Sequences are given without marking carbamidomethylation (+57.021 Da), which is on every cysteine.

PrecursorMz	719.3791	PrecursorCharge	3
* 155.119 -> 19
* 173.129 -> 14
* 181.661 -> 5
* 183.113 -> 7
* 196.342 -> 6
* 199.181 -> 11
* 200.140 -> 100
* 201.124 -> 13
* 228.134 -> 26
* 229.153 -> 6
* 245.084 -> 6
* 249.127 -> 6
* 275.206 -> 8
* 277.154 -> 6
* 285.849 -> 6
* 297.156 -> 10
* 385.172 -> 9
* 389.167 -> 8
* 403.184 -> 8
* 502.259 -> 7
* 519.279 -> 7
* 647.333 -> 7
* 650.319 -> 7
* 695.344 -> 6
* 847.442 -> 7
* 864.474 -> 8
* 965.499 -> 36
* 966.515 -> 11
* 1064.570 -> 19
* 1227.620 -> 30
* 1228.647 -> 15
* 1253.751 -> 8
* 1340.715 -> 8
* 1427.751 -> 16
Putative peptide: NISISDVSLYVTTIMEDKK
Est. probability: 99%
Runners-up: none
Mods: none
Elemental formula: C94H158N22O33S
Explained intensity: 71%
Backbone bonds with an ion: 9 of 18
Marked peaks: 173.129 int IS-CO | 183.113 int IS-H2O | 200.140 a2 | 201.124 int IS | 228.134 b2 | 275.206 y2 | 277.154 int LY | 297.156 b3-H2O | 389.167 int SDVS | 403.184 int SISD | 502.259 y4-NH3 | 519.279 y4 | 650.319 y5 | 965.499 y8 | 1064.570 y9 | 1227.620 y10 | 1340.715 y11 | 1427.751 y12

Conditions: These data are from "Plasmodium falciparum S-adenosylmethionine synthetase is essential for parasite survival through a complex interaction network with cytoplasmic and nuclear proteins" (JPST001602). Sample conditions: organism: Plasmodium falciparum; strain: NF54; extract: streptavidin pull-down of biotinylated proteins; method: nanoLC-MS/MS Orbitrap Exploris 480 DDA positive mode. Protein digestion was performed with trypsin. Fragmentation used: HCD.